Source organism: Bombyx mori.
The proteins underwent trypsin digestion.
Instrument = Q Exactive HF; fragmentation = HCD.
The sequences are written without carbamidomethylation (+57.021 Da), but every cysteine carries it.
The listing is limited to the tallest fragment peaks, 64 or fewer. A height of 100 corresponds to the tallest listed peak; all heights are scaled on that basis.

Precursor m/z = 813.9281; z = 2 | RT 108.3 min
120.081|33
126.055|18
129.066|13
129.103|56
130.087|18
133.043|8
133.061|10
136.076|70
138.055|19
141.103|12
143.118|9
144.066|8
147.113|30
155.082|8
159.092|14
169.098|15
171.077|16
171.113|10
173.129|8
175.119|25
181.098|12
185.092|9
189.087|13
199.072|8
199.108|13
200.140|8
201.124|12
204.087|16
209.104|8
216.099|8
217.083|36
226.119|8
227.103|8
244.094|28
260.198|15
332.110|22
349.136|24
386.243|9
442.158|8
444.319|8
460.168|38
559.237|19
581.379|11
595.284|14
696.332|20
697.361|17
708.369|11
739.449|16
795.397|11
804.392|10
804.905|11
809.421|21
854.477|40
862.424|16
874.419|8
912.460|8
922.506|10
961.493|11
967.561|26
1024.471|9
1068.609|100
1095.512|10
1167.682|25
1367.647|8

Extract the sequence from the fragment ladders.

Precursor neutral mass is 1625.842 Da (m/z 813.9281, charge state 2+).

y ladder, starting at 19.018 for water plus a proton, read from the C-terminus:
y1 147.113: +128.095 = K
y2 260.198: +113.085 = L/I
y4 444.319: +184.121 = perhaps A + L/I (order unknown)
y5 581.379: +137.060 = H
y7 739.449: +158.070 = perhaps A + S, or G + T (order unknown)
y8 854.477: +115.028 = D
y9 967.561: +113.084 = L/I
y10 1068.609: +101.048 = T
y11 1167.682: +99.073 = V
The whole peptide (MH+) lies 459.17 above the last y ion, matching an unassigned stretch

The b series goes from the N-terminus, and its starting value is a proton (1.007):
b2 217.083: +216.076 = perhaps D + T, or E + S (order unknown)
b3 332.110: +115.027 = D
b4 460.168: +128.058 = Q
b5 559.237: +99.069 = V
b 1367.647: +808.410 = an unassigned stretch
The gap from the last b ion to the whole peptide (MH+, less water) is 241.19, which corresponds to perhaps K + L/I (order unknown)

From these steps alone: [216.076 Da]DQVTLD[158.070 Da]H[184.121 Da]LK. Any L could be I.

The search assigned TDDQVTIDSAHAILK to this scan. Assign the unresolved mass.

216.076 Da is TD, whose residues add up to 216.075.
158.070 Da is SA, whose residues add up to 158.069.
184.121 Da is AI, whose residues add up to 184.121.
The whole peptide comes to 1625.826 Da, against 1625.842 measured.

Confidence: 99%
Peak labels:
- y1-H2O+, 129.103
- y1-NH3+, 130.087
- y1+, 147.113
- int(VT-CO), 173.129
- a2+, 189.087
- b2-H2O+, 199.072
- int(VT), 201.124
- int(AH), 209.104
- int(DQ-CO), 216.099
- b2+, 217.083
- int(DQ), 244.094
- y2+, 260.198
- b3+, 332.110
- b4-H2O+, 442.158
- y4+, 444.319
- b4+, 460.168
- b5+, 559.237
- y5+, 581.379
- y7+, 739.449
- y8+, 854.477
- y9+, 967.561
- y10+, 1068.609
- y11+, 1167.682
- b13+, 1367.647